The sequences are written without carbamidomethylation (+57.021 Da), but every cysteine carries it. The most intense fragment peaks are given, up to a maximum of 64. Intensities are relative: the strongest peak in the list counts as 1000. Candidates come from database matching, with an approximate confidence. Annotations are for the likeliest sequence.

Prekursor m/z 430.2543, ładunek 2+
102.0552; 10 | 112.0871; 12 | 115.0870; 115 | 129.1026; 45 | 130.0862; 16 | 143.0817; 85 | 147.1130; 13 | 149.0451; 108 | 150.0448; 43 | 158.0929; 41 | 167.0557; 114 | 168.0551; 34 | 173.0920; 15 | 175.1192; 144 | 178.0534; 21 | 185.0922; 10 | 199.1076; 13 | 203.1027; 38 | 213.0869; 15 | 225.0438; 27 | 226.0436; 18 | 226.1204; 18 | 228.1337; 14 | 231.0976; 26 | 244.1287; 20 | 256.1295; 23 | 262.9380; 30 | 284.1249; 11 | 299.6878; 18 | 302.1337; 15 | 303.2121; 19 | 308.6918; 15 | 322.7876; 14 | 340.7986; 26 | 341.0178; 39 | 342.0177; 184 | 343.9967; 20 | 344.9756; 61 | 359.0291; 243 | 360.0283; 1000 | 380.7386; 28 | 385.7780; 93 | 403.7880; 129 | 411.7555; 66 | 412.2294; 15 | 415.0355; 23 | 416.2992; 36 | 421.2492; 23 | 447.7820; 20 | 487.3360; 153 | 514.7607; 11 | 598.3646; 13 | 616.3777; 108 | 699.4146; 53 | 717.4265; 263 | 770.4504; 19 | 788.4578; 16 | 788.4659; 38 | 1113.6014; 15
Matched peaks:
102.0552 immonium E
112.0871 immonium R-NH3
115.0870 a2
143.0817 b2
158.0929 y1-NH3
175.1192 y1
226.1204 b3-H2O
244.1287 b3
284.1249 internal ATE-H2O
299.6878 y5-H2O²⁺
302.1337 internal ATE
303.2121 y2
308.6918 y5²⁺
416.2992 y3
421.2492 parent-H2O²⁺
487.3360 y4
598.3646 y5-H2O
616.3777 y5
699.4146 y6-H2O
717.4265 y6
770.4504 y7-H2O
788.4659 y7
Potential peptides:
#1 AATEALKR (99%)
Modifications: none; Chemical formula: C36H66N12O12; Precursor error: +2.0 ppm; Bond coverage: 7 of 7; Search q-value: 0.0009; Measured neutral mass: 858.494 Da

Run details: Digest: trypsin. The peptides were measured on Orbitrap Fusion. The software merged each recognised isotope cluster into one peak at charge 1.